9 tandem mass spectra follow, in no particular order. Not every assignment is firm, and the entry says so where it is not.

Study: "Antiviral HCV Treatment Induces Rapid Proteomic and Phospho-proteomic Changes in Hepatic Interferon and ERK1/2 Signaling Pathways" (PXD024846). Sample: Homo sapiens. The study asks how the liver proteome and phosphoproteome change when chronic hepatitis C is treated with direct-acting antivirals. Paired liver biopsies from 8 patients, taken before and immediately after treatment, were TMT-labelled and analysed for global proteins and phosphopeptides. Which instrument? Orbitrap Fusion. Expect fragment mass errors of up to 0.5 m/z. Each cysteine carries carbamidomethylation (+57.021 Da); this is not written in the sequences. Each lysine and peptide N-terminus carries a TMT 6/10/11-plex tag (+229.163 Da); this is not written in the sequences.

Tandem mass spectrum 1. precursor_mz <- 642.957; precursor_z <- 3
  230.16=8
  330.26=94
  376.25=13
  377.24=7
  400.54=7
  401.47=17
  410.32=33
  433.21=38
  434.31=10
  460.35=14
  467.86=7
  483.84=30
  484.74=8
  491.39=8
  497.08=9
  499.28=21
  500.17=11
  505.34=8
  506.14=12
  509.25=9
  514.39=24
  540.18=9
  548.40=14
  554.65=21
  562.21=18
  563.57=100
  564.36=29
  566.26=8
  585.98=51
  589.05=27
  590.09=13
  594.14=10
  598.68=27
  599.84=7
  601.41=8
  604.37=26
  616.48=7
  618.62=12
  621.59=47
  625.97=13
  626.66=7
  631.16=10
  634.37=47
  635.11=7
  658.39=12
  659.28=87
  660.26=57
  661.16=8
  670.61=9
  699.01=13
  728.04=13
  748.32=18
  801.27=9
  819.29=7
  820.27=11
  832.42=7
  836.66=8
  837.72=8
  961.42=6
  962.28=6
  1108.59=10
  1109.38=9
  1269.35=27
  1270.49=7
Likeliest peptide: VAS[Phospho]FSCM[Oxidation]CPEGK [50%]; VASFS[Phospho]CM[Oxidation]CPEGK [45%]
Source protein: Neurogenic locus notch homolog protein 2 (NOTCH2, Q04721)
Protein positions: 357-368
Marked peaks, assuming the first:
376.25: y1
433.21: y2
562.21: y3
659.28: y4
330.26: y4 2+
819.29: y5
410.32: y5 2+
483.84: y6 2+
563.57: y7 2+
801.27: b5
961.42: b6
635.11: b8 2+
616.48: b4-H3PO4
506.14: b7-H3PO4 2+
585.98: b8-H3PO4 2+
699.01: b10-H3PO4 2+
554.65: b7 2+ or y7-H2O 2+
434.31: y2 iso1

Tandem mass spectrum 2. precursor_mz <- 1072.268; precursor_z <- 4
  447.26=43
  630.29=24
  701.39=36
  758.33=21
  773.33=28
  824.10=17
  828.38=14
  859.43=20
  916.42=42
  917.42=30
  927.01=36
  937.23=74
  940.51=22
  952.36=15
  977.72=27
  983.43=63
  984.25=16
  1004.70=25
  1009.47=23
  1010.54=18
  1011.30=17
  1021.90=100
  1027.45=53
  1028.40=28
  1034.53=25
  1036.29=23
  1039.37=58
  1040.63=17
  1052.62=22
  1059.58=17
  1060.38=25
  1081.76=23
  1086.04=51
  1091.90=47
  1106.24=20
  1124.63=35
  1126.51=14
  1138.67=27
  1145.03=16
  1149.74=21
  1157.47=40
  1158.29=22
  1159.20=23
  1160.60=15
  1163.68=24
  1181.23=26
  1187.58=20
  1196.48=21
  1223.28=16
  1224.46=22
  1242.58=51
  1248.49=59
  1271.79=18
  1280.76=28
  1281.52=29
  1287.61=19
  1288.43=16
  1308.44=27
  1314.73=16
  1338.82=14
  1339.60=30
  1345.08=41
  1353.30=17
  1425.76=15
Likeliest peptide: VSTLAGPS[Phospho]SDDENEEESKPEKEDEPQEDAK [50%]; VSTLAGPSS[Phospho]DDENEEESKPEKEDEPQEDAK [40%]
Source protein: E3 ubiquitin-protein ligase HECTD1 (HECTD1, Q9ULT8)
Protein positions: 624-653
Marked peaks, assuming the first:
447.26: y2
916.42: y6
1160.60: y8
824.10: y10 2+
937.23: y12 2+
983.43: y19 3+
1021.90: y20 3+
630.29: b4
701.39: b5
758.33: b6
1224.46: b10
1339.60: b11
1242.58: b27 3+
1280.76: b28 3+
1126.51: b10-H3PO4
1271.79: b20-H3PO4 2+ or b29-H3PO4 3+
917.42: y6 iso1

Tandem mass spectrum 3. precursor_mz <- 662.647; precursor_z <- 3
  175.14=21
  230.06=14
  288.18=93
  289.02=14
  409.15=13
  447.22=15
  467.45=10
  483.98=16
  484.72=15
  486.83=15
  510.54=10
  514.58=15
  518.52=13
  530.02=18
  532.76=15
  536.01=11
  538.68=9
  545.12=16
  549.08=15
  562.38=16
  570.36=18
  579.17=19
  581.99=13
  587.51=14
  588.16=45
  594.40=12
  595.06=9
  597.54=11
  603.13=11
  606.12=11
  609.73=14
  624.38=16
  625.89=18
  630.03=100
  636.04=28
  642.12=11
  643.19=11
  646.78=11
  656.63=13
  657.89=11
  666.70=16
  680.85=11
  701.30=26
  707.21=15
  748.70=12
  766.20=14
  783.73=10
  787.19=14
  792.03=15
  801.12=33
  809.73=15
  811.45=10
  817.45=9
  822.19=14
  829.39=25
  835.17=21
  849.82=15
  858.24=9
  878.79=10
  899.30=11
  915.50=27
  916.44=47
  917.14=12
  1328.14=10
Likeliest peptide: S[Phospho]SYASQHSQLGQDLR [80%]; SS[Phospho]YASQHSQLGQDLR [15%]
Source protein: Plakophilin-4 (PKP4, Q99569)
Protein positions: 388-402
Marked peaks, assuming the first:
175.14: y1
288.18: y2
588.16: y5
701.30: y6
829.39: y7
916.44: y8
536.01: b7 2+
579.17: b8 2+
643.19: b9 2+
849.82: b13 2+
625.89: y11-H2O 2+
707.21: b5-H3PO4
486.83: b7-H3PO4 2+
594.40: b9-H3PO4 2+
801.12: b13-H3PO4 2+
630.03: p-H3PO4 3+
656.63: p-H2O 3+

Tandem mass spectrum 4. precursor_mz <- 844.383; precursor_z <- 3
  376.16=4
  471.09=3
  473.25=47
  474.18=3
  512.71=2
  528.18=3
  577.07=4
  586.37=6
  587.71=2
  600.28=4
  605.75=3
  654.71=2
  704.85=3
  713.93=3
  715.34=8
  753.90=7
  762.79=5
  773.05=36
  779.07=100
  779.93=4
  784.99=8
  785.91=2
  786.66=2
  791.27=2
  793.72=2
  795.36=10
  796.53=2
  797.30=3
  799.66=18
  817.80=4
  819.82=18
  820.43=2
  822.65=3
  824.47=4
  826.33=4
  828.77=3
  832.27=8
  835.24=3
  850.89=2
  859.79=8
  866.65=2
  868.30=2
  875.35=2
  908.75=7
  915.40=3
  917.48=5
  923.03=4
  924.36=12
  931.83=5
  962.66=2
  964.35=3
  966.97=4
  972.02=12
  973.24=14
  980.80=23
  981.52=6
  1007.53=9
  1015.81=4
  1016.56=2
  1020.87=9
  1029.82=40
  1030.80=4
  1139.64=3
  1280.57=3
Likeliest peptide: TAS[Phospho]ETRS[Phospho]EGSEYEEIPK [65%]; T[Phospho]ASETRS[Phospho]EGSEYEEIPK [15%]; TAS[Phospho]ET[Phospho]RSEGSEYEEIPK [10%]
Source protein: Protein PRRC2A (PRRC2A, P48634)
Protein positions: 1083-1099
Marked peaks, assuming the first:
376.16: y1
473.25: y2
586.37: y3
715.34: y4
1007.53: y6
1280.57: y9
917.48: y13 2+
654.71: b9 2+
762.79: b11 2+
1029.82: b15 2+
600.28: b4-H3PO4
512.71: b7-H3PO4 2+
605.75: b9-H3PO4 2+
713.93: b11-H3PO4 2+
795.36: b12-H3PO4 2+
859.79: b13-H3PO4 2+
924.36: b14-H3PO4 2+
980.80: b15-H3PO4 2+
1020.87: b15-H2O 2+
474.18: y2 iso1

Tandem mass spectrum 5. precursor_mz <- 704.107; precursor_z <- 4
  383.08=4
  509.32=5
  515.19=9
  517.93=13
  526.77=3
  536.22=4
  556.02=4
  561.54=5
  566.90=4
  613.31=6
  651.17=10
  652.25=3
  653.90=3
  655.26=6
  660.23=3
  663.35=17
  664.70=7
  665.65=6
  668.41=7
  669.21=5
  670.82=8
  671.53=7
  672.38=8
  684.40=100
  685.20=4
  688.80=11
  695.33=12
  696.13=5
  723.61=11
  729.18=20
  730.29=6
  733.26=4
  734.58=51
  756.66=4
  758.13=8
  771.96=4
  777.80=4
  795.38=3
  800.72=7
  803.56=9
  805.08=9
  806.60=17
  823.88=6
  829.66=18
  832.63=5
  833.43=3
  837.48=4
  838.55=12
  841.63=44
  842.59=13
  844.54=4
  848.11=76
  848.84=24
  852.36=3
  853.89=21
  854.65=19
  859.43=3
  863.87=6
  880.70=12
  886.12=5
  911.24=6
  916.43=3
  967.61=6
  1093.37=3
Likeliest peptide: S[Phospho]SEHLLRPSQVCPQRPLSQER [50%]; SS[Phospho]EHLLRPSQVCPQRPLSQER [45%]
Source protein: Cingulin-like protein 1 (CGNL1, Q0VF96)
Protein positions: 414-434
Marked peaks, assuming the first:
729.18: y6
841.63: y14 2+
651.17: y16 3+
688.80: y17 3+
734.58: y18 3+
806.60: y20 3+
613.31: b3
880.70: b20 3+
515.19: b3-H3PO4
517.93: b7-H3PO4 2+
723.61: b11-H3PO4 2+
803.56: b12-H3PO4 2+
663.35: b15-H3PO4 3+
805.08: b19-H3PO4 3+
848.11: b20-H3PO4 3+
730.29: y6 iso1

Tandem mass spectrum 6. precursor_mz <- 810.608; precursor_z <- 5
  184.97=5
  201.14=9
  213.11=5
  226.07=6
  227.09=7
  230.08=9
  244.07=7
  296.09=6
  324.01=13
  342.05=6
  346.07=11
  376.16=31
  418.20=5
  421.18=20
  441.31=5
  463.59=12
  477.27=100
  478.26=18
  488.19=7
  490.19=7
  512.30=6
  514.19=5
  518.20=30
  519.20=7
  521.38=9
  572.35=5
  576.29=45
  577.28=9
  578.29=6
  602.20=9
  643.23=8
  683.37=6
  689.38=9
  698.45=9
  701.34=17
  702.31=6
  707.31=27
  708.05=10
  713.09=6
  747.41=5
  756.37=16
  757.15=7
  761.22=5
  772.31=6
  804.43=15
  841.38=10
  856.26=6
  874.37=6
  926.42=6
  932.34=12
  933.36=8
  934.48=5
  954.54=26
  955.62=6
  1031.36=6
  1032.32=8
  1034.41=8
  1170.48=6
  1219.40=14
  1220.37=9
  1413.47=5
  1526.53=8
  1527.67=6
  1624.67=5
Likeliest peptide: not identified

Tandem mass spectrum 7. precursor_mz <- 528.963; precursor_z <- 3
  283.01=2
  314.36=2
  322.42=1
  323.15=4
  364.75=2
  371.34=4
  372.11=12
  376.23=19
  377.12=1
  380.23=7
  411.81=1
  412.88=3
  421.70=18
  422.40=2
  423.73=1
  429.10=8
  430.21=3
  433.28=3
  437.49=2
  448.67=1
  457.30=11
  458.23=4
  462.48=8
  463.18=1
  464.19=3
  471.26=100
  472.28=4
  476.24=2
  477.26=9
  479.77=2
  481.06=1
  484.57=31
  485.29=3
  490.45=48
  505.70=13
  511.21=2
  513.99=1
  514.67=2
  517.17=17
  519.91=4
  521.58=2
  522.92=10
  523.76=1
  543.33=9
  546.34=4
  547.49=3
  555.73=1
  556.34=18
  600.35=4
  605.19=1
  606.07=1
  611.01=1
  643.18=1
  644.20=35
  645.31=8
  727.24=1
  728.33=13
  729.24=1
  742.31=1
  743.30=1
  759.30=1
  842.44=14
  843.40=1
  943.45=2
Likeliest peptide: SLLGQNVS[Phospho]TK [95%]
Source protein: Trafficking protein particle complex subunit 9 (TRAPPC9, Q96Q05)
Protein positions: 559-568
Marked peaks:
376.23: y1
477.26: y2
644.20: y3
372.11: y4 2+
429.10: y5 2+
543.33: b3
600.35: b4
728.33: b5
364.75: b5 2+
842.44: b6
421.70: b6 2+
471.26: b7 2+
546.34: y3-H3PO4
380.23: y5-H3PO4 2+
412.88: b6-H2O 2+
505.70: b8-H3PO4 2+
556.34: b9-H3PO4 2+
522.92: p-H2O 3+
377.12: y1 iso1
729.24: b5 iso1
843.40: b6 iso1

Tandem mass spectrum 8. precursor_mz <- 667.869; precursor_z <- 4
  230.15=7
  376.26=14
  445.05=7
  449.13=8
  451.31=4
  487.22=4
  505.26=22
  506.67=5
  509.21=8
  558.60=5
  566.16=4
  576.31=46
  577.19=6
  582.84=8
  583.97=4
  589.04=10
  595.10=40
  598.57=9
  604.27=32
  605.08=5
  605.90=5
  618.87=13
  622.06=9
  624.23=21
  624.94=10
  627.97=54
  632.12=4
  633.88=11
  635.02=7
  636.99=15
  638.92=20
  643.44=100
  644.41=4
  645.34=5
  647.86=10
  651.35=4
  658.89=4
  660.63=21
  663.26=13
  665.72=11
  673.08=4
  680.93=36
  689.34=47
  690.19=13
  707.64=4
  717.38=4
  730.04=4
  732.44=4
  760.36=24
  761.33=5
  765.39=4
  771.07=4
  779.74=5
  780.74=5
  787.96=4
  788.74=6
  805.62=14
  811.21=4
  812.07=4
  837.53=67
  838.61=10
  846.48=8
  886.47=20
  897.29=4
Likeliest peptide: ESTIKFT[Phospho]LPTDHALAEK [90%]
Source protein: Metalloreductase STEAP3 (STEAP3, Q658P3)
Protein positions: 468-484
Marked peaks:
376.26: y1
505.26: y2
576.31: y3
689.34: y4
760.36: y5
509.21: b5 2+
582.84: b6 2+
886.47: b11 2+
487.22: y2-H2O
624.23: b7-H3PO4 2+
680.93: b8-H3PO4 2+
837.53: b11-H3PO4 2+
604.27: b12-H3PO4 3+
627.97: b13-H3PO4 3+
643.44: p-H3PO4 4+
577.19: y3 iso1
690.19: y4 iso1
761.33: y5 iso1

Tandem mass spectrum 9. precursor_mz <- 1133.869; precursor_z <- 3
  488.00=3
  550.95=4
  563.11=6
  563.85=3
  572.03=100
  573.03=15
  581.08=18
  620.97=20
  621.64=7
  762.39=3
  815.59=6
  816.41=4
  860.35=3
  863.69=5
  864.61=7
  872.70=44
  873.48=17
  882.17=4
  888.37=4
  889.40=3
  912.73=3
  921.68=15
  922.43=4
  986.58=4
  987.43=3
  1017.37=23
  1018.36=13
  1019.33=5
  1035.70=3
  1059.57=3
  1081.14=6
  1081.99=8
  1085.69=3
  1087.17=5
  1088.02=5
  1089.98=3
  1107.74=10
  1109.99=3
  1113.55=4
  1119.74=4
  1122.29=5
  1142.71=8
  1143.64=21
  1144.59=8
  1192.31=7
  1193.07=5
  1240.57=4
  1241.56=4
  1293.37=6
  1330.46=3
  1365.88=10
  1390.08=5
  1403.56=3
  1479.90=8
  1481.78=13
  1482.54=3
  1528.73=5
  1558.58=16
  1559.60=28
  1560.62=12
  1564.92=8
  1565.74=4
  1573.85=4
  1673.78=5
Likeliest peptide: no confident match